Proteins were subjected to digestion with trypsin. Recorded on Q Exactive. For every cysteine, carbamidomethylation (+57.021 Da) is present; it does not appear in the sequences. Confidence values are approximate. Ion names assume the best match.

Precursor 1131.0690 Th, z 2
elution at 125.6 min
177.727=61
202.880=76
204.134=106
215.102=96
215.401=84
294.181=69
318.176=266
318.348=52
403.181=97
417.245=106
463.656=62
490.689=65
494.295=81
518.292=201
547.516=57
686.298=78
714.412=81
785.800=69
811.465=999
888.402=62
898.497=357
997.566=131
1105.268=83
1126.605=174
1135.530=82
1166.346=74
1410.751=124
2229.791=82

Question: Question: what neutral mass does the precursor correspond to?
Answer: 2260.123 Da [(m/z − 1.00728) × 2].

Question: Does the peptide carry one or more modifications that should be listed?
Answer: The answer is no.

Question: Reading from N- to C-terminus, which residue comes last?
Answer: K, that is, lysine.

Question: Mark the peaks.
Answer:
ion	m/z
y2	204.134
y3	318.176
y4	417.245
y5	518.292
y7	714.412
y8	811.465
y9	898.497
y10	997.566
y11	1126.605
y14	1410.751
b2	215.102
b11	1135.530
b7-H2O	686.298
int PPV	294.181
int SSLD	403.181
int PPVTV	494.295

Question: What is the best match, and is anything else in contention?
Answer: DVSSLDSFGNLEVSPPVTVNGK (confidence 0.99)

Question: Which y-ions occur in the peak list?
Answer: y2, y3, y4, y5, y7, y8, y9, y10, y11 and y14.